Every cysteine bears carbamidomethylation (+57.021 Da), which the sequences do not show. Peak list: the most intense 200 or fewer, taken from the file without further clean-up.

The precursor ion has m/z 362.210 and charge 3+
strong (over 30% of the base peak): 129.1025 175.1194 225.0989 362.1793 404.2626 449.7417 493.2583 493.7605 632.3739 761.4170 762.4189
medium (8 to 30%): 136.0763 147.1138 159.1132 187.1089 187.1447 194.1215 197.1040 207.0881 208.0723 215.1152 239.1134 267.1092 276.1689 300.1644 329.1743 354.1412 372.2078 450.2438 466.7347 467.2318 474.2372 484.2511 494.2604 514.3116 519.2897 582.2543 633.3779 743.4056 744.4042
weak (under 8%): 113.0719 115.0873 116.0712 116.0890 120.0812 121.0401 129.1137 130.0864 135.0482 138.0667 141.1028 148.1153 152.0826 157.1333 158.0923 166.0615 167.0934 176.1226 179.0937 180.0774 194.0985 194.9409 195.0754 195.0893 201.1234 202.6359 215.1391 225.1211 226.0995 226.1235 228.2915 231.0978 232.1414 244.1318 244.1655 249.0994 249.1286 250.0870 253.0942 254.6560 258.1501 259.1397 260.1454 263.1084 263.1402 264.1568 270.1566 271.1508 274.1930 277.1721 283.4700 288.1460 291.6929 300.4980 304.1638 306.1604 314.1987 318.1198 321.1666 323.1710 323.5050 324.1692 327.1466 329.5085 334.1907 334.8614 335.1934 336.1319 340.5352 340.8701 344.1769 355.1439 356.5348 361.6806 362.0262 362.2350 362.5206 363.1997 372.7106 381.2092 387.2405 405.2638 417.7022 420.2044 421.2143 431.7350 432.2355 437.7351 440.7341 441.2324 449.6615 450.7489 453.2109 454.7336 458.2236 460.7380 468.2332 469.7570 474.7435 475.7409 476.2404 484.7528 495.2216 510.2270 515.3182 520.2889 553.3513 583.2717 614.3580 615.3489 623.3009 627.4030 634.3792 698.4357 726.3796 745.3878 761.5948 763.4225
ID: KEEAINRPK [0.45]
Peak labels:
- 147.1138: y1
- 244.1655: y2
- 514.3116: y4
- 627.4030: y5
- 314.1987: y5^2
- 698.4357: y6
- 258.1501: b2
- 194.0985: b3^2
- 458.2236: b4
- 469.7570: b8^2
- 129.1025: y1-H2O
- 130.0864: y1-NH3
- 356.5348: parent-NH3^3
- 129.1137: imm(R)
- 148.1153: y1 13C
- 515.3182: y4 13C
Another precursor seems to contribute: VSHELDKTR (3+), giving y1 175.1194, b2 187.1089, y2 276.1689, b3 324.1692, y3 404.2626, b4 453.2109, y4 519.2897, y5 632.3739, y6 761.4170

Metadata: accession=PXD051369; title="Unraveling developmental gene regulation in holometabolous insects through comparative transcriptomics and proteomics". The material is from Bombyx mori. The sample: material: whole animal; time: pupa, day 3 post-pupation; stage: pupa. Proteins were digested with trypsin. Run on Orbitrap Exploris 480, fragmented with HCD.